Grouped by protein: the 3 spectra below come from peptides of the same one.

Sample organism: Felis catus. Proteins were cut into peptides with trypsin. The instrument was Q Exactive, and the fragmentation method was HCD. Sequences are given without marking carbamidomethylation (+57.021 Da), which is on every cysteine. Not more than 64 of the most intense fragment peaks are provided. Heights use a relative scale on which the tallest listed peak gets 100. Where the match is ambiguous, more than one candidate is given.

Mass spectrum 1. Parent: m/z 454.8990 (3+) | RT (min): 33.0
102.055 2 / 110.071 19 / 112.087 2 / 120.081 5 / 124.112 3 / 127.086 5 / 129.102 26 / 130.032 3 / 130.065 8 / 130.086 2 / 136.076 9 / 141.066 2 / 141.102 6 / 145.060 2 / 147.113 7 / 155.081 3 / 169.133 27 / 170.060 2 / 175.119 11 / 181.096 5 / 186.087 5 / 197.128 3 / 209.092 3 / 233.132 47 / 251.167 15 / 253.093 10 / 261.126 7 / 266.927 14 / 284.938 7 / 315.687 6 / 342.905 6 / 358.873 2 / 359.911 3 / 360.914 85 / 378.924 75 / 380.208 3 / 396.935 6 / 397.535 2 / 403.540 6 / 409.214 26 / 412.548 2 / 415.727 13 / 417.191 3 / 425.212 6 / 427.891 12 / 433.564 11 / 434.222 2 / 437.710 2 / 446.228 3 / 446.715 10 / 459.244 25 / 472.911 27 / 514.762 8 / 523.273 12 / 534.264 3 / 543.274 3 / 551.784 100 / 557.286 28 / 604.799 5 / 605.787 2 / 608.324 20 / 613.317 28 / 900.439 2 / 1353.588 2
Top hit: M[Oxidation]LGQSAEELRGR
Estimated confidence: very high
Runners-up: none in contention
Peak identities:
* 175.12 = y(1)
* 251.17 = y(4)++
* 315.69 = y(5)++
* 380.21 = y(6)++
* 415.73 = y(7)++
* 459.24 = y(8)++
* 523.27 = y(9)++
* 551.78 = y(10)++
* 608.32 = y(11)++
* 261.13 = b(2)
* 514.76 = y(9)-NH3++
* 543.27 = y(10)-NH3++
* 197.13 = b(2)-CH4SO
* 233.13 = a(2)
* 433.56 = parent-CH4SO+++
* 102.06 = immonium E
* 112.09 = immonium R-NH3

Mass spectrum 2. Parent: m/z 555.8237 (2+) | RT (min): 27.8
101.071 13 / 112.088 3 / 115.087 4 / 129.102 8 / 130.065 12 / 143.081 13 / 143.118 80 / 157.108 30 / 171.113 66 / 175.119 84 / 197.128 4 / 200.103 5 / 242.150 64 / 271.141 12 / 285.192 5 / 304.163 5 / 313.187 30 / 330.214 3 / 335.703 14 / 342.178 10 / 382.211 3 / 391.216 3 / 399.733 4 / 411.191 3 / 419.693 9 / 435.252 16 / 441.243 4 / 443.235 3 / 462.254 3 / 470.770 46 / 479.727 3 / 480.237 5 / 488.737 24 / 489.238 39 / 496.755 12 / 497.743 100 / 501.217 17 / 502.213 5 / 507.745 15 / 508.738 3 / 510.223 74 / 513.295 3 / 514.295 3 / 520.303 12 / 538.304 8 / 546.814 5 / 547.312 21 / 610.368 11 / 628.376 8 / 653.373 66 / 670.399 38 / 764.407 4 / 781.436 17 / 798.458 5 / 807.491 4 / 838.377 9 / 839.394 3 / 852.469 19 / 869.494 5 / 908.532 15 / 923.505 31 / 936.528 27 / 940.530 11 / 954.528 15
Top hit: AVAAQPLRER
Estimated confidence: very high
Runners-up: none in contention
Peak identities:
* 175.12 = y(1)
* 304.16 = y(2)
* 670.40 = y(5)
* 335.70 = y(5)++
* 798.46 = y(6)
* 399.73 = y(6)++
* 869.49 = y(7)
* 435.25 = y(7)++
* 940.53 = y(8)
* 470.77 = y(8)++
* 520.30 = y(9)++
* 171.11 = b(2)
* 242.15 = b(3)
* 313.19 = b(4)
* 441.24 = b(5)
* 538.30 = b(6)
* 807.49 = b(8)
* 936.53 = b(9)
* 157.11 = y(1)-H2O
* 443.24 = y(3)-NH3
* 653.37 = y(5)-NH3
* 781.44 = y(6)-NH3
* 391.22 = y(6)-NH3++
* 852.47 = y(7)-NH3
* 923.51 = y(8)-NH3
* 462.25 = y(8)-NH3++
* 143.12 = a(2)
* 285.19 = a(4)
* 908.53 = a(9)
* 546.81 = parent-H2O++
* 547.31 = parent-NH3++
* 115.09 = int. AA-CO
* 143.08 = int. AA
* 200.10 = int. AQ
* 271.14 = int. AAQ
* 101.07 = immonium Q
* 112.09 = immonium R-NH3

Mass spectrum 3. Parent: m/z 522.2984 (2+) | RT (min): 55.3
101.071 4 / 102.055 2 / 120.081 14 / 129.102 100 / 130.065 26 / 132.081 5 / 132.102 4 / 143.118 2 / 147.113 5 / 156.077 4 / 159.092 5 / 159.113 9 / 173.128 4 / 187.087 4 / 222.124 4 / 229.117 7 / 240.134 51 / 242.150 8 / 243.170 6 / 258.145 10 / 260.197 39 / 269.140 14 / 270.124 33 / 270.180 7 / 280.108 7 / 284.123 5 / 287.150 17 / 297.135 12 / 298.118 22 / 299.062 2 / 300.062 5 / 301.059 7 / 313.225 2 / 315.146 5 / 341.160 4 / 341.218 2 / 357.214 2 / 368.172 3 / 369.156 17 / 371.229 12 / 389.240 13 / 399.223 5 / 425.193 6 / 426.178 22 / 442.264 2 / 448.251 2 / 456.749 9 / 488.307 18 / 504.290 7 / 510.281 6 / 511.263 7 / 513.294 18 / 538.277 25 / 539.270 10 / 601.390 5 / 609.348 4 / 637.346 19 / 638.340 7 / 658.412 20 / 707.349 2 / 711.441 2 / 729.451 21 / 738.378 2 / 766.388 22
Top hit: QWAGLVEKL
Estimated confidence: very high
Runners-up: none in contention
Peak identities:
* 132.10 = y(1)
* 260.20 = y(2)
* 389.24 = y(3)
* 488.31 = y(4)
* 601.39 = y(5)
* 658.41 = y(6)
* 729.45 = y(7)
* 315.15 = b(2)
* 456.75 = b(8)++
* 243.17 = y(2)-NH3
* 371.23 = y(3)-H2O
* 711.44 = y(7)-H2O
* 297.14 = b(2)-H2O
* 298.12 = b(2)-NH3
* 368.17 = b(3)-H2O
* 369.16 = b(3)-NH3
* 425.19 = b(4)-H2O
* 426.18 = b(4)-NH3
* 538.28 = b(5)-H2O
* 637.35 = b(6)-H2O
* 766.39 = b(7)-H2O
* 101.07 = a(1)
* 287.15 = a(2)
* 513.29 = parent-H2O++
* 229.12 = int. VE
* 240.13 = int. EK-H2O
* 242.15 = int. AGL
* 258.15 = int. EK
* 270.18 = int. GLV
* 341.22 = int. AGLV
* 357.21 = int. VEK
* 399.22 = int. GLVE
* 102.06 = immonium E
* 159.09 = immonium W

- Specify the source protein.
  Apolipoprotein E (NOP53, A0ABI7Y5R7).

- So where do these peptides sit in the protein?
  MLGQSAEELRGR (356-367), AVAAQPLRER (428-437), QWAGLVEKL (495-503).

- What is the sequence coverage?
  Out of 519 residues, 31; that is 6%.